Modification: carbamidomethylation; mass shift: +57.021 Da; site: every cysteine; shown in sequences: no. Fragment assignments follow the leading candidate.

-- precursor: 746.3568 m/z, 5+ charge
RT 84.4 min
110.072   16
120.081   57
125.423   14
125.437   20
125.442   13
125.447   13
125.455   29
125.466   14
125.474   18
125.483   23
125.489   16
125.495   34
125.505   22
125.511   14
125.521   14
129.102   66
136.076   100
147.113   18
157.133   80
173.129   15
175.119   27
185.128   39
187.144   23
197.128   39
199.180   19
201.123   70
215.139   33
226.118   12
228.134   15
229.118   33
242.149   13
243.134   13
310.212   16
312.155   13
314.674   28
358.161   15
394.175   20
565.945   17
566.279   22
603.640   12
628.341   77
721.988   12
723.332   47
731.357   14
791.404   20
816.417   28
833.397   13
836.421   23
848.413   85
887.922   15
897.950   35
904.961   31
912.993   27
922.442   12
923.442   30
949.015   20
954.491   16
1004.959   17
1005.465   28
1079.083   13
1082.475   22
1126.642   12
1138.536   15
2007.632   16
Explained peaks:
| m/z | ion |
|---|---|
| 147.113 | y1 |
| 394.175 | y3 |
| 723.332 | y6 |
| 836.421 | y7 |
| 1082.475 | y19 2+ |
| 721.988 | y19 3+ |
| 1138.536 | y30 3+ |
| 185.128 | b2 |
| 129.102 | y1-H2O |
| 157.133 | a2 |
| 242.149 | internal LAG |
| 358.161 | internal LED |
| 110.072 | imm H |
| 120.081 | imm F |
Leading candidate: ALEDLAGFKELFQTPGHTEESMTDDKITEVSCK selected as M+1
P(correct): 0.60

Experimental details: The sample analysed here came from Homo sapiens. The sample: material: Burkitt lymphoma cells; extract: whole proteome; method: Q Exactive LC-MS/MS. Peptides were generated by digestion with trypsin. Ions fragmented via HCD.